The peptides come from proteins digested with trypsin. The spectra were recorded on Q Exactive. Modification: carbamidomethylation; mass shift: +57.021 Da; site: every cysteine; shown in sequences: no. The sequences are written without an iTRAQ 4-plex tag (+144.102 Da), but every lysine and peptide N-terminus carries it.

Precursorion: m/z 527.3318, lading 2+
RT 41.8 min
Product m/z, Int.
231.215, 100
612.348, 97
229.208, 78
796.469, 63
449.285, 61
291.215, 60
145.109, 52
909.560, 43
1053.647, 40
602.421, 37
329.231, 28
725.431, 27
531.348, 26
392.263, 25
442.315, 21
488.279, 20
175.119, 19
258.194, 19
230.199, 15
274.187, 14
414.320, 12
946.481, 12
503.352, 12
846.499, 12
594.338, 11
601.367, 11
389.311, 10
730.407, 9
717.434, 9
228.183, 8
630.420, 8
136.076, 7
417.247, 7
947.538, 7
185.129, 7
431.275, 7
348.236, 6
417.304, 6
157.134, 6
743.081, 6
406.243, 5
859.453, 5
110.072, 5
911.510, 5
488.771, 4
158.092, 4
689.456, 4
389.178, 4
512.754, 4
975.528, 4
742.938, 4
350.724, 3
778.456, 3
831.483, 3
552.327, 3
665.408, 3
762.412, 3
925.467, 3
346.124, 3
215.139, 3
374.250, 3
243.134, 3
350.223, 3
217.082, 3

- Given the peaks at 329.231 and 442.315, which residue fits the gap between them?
  Gap of 113.084 observed, consistent with residue mass 113.084 for leucine or isoleucine (L/I).

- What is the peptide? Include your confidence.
  IAIYGTK (very strong, 99%)

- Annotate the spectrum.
  612.348 [y4] | 796.469 [y6] | 449.285 [y3] | 291.215 [y1] | 145.109 [cleaved tag] | 329.231 [b2] | 725.431 [y5] | 392.263 [y2] | 442.315 [b3] | 258.194 [b1] | 230.199 [a1] | 274.187 [y1-NH3] | 414.320 [a3] | 594.338 [y4-H2O] | 136.076 [immonium Y] | 185.129 [internal-AI] | 431.275 [y3-H2O] | 157.134 [internal-AI-CO] | 778.456 [y6-H2O] | 374.250 [y2-H2O]
Further peaks fit a co-eluting peptide: KNVSEELALER (3+, m/z 525.97): 175.119 [y1] | 417.247 [y3] | 531.348 [b2] | 601.367 [y5] | 630.420 [b3] | 730.407 [y6] | 859.453 [y7] | 946.481 [y8]